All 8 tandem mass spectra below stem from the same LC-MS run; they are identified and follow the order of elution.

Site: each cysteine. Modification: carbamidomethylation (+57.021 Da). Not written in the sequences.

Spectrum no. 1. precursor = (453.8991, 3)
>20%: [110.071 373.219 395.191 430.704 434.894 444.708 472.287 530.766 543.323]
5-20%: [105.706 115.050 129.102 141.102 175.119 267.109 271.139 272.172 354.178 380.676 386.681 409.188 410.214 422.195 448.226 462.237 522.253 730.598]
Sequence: GK(gg)HENHAVTPR
Confidence in the match: firm, 99%
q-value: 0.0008
Fragment annotation: 175.119 y1 +R; 272.172 y2 +P; 373.219 y3 +T; 472.287 y4 +V; 543.323 y5 +A; 462.237 y8^2 +ENH; 530.766 y9^2 +H; 354.178 y9^3; 434.894 y10^3 +K(gg); 409.188 b6^2; 444.708 b7^2 +A; 522.253 y9-17^2; 448.226 prec-17^3; 267.109 internal HE; 110.071 H immonium

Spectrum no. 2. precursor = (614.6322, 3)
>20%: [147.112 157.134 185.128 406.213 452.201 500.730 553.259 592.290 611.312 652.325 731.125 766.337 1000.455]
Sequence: LAGK(gg)GTAEPHSASDAGMK
Confidence in the match: good, 90%
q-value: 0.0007
Fragment annotation: 147.112 y1 +K; 406.213 y4 +AGM; 766.337 y8; 452.201 y9^2 +H; 1000.455 y10 +P; 500.730 y10^2; 553.259 y16^3; 185.128 b2 +LA; 652.325 b13-18^2; 157.134 a2

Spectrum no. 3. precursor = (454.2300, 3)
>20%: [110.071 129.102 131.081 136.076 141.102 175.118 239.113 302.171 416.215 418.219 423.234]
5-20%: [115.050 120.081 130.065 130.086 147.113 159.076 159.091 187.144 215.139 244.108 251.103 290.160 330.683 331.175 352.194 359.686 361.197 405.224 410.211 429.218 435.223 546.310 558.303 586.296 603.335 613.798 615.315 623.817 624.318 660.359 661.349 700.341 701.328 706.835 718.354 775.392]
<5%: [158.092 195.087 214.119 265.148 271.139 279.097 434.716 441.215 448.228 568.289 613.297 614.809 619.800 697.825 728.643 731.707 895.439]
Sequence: HTLAYDK(gg)GWR
Confidence in the match: firm, 99%
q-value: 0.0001
Fragment annotation: 175.118 y1 +R; 361.197 y2 +W; 418.219 y3 +G; 660.359 y4 +K(gg); 330.683 y4^2; 775.392 y5 +D; 239.113 b2 +HT; 352.194 b3 +L; 423.234 b4 +A; 586.296 b5 +Y; 701.328 b6 +D; 158.092 y1-17; 405.224 b4-18; 568.289 b5-18; 558.303 a5; 448.228 prec-18^3; 187.144 internal TL-28; 215.139 internal TL; 244.108 internal GW; 251.103 internal YD-28; 279.097 internal YD; 110.071 H immonium; 136.076 Y immonium; 159.091 W immonium

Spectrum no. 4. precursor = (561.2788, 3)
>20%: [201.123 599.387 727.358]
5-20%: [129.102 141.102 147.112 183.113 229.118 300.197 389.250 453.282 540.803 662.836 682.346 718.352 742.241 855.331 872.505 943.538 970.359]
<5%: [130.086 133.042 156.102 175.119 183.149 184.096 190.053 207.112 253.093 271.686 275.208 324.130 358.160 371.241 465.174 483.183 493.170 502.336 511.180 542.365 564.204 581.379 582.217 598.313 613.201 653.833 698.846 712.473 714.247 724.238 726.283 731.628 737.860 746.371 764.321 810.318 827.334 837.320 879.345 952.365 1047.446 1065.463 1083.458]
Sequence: DLEEDHACIPIK(gg)K
Confidence in the match: firm, 99%
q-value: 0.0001
Fragment annotation: 147.112 y1 +K; 389.250 y2 +K(gg); 502.336 y3 +I; 599.387 y4 +P; 300.197 y4^2; 712.473 y5 +I; 872.505 y6 +C; 943.538 y7 +A; 540.803 y8^2 +H; 598.313 y9^2 +D; 662.836 y10^2 +E; 727.358 y11^2 +E; 229.118 b2 +DL; 358.160 b3 +E; 810.318 b7; 970.359 b8 +C; 129.102 y1-18; 130.086 y1-17; 371.241 y2-18; 581.379 y4-18; 653.833 y10-18^2; 718.352 y11-18^2; 201.123 a2; 253.093 internal DH; 324.130 internal DHA; 453.282 internal PIK(gg); 511.180 internal EEDH; 133.042 C(cam) immonium

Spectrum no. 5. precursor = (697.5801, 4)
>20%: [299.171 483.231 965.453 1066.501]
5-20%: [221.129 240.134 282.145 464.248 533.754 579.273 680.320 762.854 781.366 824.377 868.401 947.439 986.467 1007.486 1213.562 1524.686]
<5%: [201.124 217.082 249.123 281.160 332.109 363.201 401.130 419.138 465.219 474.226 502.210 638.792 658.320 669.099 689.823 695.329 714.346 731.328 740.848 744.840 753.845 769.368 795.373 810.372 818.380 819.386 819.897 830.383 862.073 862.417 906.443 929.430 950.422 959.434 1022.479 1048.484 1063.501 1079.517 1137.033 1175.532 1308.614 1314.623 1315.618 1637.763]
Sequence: NALSEDSVGRDSK(gg)TFTPSTTDTSTR
Confidence in the match: firm, 99%
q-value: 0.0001
Fragment annotation: 363.201 y3 +STR; 464.248 y4 +T; 579.273 y5 +D; 680.320 y6 +T; 781.366 y7 +T; 868.401 y8 +S; 965.453 y9 +P; 483.231 y9^2; 1066.501 y10 +T; 533.754 y10^2; 1213.562 y11 +F; 1314.623 y12 +T; 986.467 y17^2; 1079.517 y19^2 +SV; 1137.033 y20^2 +D; 830.383 y22^3 +SE; 299.171 b3 +NAL; 947.439 y9-18; 474.226 y9-18^2; 1048.484 y10-18; 281.160 b3-18; 282.145 b3-17; 201.124 internal LS; 217.082 internal SE; 221.129 internal TF-28; 249.123 internal TF; 332.109 internal SED; 419.138 internal SEDS; 1315.618 y12 isotope

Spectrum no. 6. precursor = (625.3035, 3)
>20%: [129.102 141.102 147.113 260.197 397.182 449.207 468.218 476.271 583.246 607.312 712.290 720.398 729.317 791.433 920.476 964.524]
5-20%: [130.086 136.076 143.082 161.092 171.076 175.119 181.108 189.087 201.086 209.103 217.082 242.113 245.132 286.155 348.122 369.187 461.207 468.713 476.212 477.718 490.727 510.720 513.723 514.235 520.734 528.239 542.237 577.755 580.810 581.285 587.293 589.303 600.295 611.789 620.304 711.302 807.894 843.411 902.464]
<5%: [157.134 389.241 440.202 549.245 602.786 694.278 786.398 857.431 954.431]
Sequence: STAHADEK(gg)EALMSELK
Confidence in the match: firm, 99%
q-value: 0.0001
Fragment annotation: 147.113 y1 +K; 260.197 y2 +L; 389.241 y3 +E; 476.271 y4 +S; 607.312 y5 +M; 720.398 y6 +L; 791.433 y7 +A; 920.476 y8 +E; 807.894 y13^2; 843.411 y14^2 +A; 189.087 b2 +ST; 397.182 b4 +AH; 468.218 b5 +A; 583.246 b6 +D; 712.290 b7 +E; 954.431 b8 +K(gg); 477.718 b8^2; 542.237 b9^2 +E; 577.755 b10^2 +A; 129.102 y1-18; 130.086 y1-17; 589.303 y5-18; 902.464 y8-18; 171.076 b2-18; 242.113 b3-18; 694.278 b7-18; 468.713 b8-18^2; 161.092 a2; 369.187 a4; 181.108 internal AH-28; 201.086 internal EA; 209.103 internal AH; 217.082 internal SE; 245.132 internal LM; 348.122 internal MSE; 461.207 internal LMSE

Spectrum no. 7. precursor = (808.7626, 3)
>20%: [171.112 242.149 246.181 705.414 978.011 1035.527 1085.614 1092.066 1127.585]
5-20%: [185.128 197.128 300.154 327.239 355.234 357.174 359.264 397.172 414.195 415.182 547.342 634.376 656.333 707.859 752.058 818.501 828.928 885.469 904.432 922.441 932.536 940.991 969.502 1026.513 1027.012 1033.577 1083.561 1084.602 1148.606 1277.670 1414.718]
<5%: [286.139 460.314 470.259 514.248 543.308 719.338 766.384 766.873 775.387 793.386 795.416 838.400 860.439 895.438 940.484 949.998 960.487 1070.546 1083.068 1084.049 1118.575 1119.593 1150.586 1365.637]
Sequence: GLALDGQLK(gg)HEDTNLASSTIVK
Confidence in the match: firm, 99%
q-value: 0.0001
Fragment annotation: 246.181 y2 +VK; 359.264 y3 +I; 460.314 y4 +T; 547.342 y5 +S; 634.376 y6 +S; 705.414 y7 +A; 818.501 y8 +L; 932.536 y9 +N; 1033.577 y10 +T; 1148.606 y11 +D; 1277.670 y12 +E; 1414.718 y13 +H; 707.859 y13^2; 828.928 y14^2 +K(gg); 885.469 y15^2 +L; 978.011 y17^2 +GQ; 1035.527 y18^2 +D; 1092.066 y19^2 +L; 1127.585 y20^2 +A; 752.058 y20^3; 171.112 b2 +GL; 242.149 b3 +A; 355.234 b4 +L; 470.259 b5 +D; 860.439 b15^2; 940.484 y16-18^2; 940.991 y16-17^2; 969.502 y17-17^2; 1026.513 y18-18^2; 1027.012 y18-17^2; 1083.068 y19-18^2; 1083.561 y19-17^2; 1118.575 y20-18^2; 327.239 a4; 185.128 internal LA; 286.139 internal LDG; 300.154 internal ALD; 357.174 internal ALDG; 414.195 internal LDGQ

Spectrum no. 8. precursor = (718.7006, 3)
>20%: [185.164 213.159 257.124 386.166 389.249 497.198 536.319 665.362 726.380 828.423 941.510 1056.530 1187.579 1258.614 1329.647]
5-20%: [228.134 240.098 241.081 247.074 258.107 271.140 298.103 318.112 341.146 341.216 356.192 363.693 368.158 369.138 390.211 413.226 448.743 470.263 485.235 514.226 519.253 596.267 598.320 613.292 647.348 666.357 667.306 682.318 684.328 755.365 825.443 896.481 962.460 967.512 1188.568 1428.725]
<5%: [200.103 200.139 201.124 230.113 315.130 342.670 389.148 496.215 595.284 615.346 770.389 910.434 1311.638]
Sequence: LVQEGAQVAAMDLYEFK(gg)K
Confidence in the match: firm, 98%
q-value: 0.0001
Fragment annotation: 389.249 y2 +K(gg)K; 536.319 y3 +F; 665.362 y4 +E; 828.423 y5 +Y; 941.510 y6 +L; 1056.530 y7 +D; 1187.579 y8 +M; 1258.614 y9 +A; 1329.647 y10 +A; 1428.725 y11 +V; 213.159 b2 +LV; 341.216 b3 +Q; 470.263 b4 +E; 598.320 b6 +GA; 726.380 b7 +Q; 825.443 b8 +V; 896.481 b9 +A; 967.512 b10 +A; 647.348 y4-18; 1311.638 y10-18; 770.389 y12-17^2; 962.460 y16-18^2; 185.164 a2; 200.103 internal AQ; 200.139 internal VQ-28; 228.134 internal VQ; 230.113 internal QE-28; 240.098 internal QE-18; 247.074 internal MD; 257.124 internal GAQ; 258.107 internal QE; 315.130 internal QEG; 318.112 internal AMD; 356.192 internal GAQV; 386.166 internal QEGA; 389.148 internal AAMD; 390.211 internal FK(gg); 519.253 internal EFK(gg); 682.318 internal YEFK(gg)

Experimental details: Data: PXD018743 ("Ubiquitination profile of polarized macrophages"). Sample: Mus musculus. Urea lysis, DTT reduction, iodoacetamide alkylation, trypsin digestion, C18 desalting, K-ε-GG antibody enrichment (PTMScan); nanoLC on 30 cm C18 column, Q Exactive Plus data-dependent top 10, positive mode. Conditions of this sample: material: macrophages; treatment: lipopolysaccharide; extract: K-ε-GG ubiquitin remnant peptide enrichment. Protein cleavage by trypsin. Fragmented by HCD.